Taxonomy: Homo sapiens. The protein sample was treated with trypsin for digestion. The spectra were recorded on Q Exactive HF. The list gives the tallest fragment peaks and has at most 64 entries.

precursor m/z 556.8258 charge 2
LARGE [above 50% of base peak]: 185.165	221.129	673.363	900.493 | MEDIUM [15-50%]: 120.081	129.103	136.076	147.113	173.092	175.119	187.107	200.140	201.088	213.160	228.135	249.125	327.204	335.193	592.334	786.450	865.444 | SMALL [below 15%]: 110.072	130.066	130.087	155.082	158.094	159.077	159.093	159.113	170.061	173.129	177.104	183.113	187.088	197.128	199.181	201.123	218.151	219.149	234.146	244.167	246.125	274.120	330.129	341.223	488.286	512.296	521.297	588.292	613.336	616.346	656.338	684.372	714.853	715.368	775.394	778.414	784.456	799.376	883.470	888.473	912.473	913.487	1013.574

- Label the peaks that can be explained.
  158.09 [y1-NH3]; 175.12 [y1]; 185.17 [a2]; 213.16 [b2]; 327.20 [b3]; 341.22 [LNL internal]; 488.29 [y4]; 616.35 [y5]; 656.34 [y6-NH3]; 673.36 [y6]; 786.45 [y7]; 883.47 [y8-NH3]; 900.49 [y8]; 1013.57 [y9]

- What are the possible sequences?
    VLNLGQALER, 99%

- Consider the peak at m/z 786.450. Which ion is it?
  m/z 786.450 is y7: the last 7 residues (LGQALER), charge 1+.

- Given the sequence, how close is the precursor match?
  Expected m/z 556.8248; deviation +1.9 ppm.